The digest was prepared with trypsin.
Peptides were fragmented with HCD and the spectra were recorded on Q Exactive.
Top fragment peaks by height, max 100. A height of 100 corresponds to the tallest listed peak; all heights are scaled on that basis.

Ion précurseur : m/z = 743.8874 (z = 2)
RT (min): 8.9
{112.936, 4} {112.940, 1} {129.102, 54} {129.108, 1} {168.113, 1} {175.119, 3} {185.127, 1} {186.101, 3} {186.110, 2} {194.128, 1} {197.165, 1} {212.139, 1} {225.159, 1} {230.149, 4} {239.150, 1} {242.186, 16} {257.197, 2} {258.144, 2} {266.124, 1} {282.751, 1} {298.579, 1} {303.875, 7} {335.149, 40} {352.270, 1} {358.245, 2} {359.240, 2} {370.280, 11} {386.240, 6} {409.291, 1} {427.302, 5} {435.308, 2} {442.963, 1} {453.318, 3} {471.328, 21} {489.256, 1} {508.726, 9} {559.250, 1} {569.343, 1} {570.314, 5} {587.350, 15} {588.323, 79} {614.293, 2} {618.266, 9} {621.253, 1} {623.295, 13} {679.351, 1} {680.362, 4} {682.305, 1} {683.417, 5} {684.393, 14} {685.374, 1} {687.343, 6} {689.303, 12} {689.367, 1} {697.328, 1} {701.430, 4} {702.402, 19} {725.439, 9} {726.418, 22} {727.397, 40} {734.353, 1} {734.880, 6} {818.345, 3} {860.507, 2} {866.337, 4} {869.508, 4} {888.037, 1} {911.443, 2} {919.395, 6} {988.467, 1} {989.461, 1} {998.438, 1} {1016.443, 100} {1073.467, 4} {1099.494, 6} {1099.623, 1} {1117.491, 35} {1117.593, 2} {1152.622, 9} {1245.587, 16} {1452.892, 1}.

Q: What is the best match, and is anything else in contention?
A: LKKTPTEAPADC[Carbamidomethyl]R, very high

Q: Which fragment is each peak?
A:
175.119 y1+
212.139 int. KT-H2O
225.159 b2-NH3+
230.149 int. KT
242.186 b2+
257.197 int. KK
335.149 y2+
352.270 b3-H2O+
358.245 int. KKT
370.280 b3+
453.318 b4-H2O+
471.328 b4+
508.726 y9++
559.250 y10++
614.293 y11-H2O++
618.266 y5+
623.295 y11++
687.343 y12++
689.303 y6+
734.880 p-H2O++
818.345 y7+
869.508 b8+
919.395 y8+
998.438 y9-H2O+
1016.443 y9+
1117.491 y10+
1152.622 b11+
1245.587 y11+

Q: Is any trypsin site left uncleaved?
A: Cleavage did not occur after K2 and K3; the total is 2.